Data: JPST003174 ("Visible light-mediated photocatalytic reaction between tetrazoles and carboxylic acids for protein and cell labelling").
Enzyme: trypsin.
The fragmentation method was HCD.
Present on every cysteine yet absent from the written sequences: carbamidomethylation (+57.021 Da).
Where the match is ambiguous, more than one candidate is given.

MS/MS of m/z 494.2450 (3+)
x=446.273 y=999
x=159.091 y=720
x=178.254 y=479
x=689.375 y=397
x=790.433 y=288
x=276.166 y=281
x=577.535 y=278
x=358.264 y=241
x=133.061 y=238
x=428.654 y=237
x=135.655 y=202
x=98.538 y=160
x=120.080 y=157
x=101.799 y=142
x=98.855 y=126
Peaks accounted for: {"Imm-W": 159.091, "y2": 276.166, "y4": 446.273, "y6": 689.375, "y7": 790.433}
Top hit: AGTTCVTTGWGLTR
Certainty: 0.90
Other candidates: none in contention
Modifications: only the fixed ones
Intensity explained: 54%
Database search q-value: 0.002
Stretches of unproven order: A1-T7, G9-W10, G11-L12, T13-R14